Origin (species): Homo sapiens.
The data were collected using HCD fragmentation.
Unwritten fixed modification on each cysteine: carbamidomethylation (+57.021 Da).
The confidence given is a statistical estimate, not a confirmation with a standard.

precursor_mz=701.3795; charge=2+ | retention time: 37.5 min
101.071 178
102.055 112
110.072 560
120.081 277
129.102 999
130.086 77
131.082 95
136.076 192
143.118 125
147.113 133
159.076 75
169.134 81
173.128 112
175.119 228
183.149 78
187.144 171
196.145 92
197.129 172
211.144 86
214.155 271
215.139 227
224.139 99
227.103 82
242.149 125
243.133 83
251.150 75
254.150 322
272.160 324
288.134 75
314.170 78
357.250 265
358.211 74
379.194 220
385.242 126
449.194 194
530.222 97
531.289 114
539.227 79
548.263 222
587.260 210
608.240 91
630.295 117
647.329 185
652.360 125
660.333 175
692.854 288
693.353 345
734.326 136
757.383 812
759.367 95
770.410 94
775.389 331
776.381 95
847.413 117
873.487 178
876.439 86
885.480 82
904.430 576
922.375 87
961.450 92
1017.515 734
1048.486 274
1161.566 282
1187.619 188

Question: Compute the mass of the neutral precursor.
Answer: First m/z − 1.00728, then × 2: 1400.744 Da.

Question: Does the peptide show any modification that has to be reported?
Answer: No.

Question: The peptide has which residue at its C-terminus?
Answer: Arginine, symbol R.

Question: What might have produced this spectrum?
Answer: LTGILEQVVNCR (almost certain)

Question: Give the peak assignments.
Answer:
101.071  imm(Q)
102.055  imm(E)
175.119  y1
187.144  a2
197.129  b2-H2O
215.139  b2
254.150  b3-H2O
272.160  b3
357.250  a4
385.242  b4
449.194  y3
548.263  y4
630.295  y5-NH3
647.329  y5
775.389  y6
904.430  y7
1017.515  y8
1187.619  y10

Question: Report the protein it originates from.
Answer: Vacuolar protein sorting-associated protein 35 (VPS35, Q96QK1), residues 243 to 254.

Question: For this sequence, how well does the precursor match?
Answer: The computed m/z is 701.3796; the error is therefore -0.1 ppm.

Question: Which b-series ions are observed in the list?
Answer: b2, b3 and b4.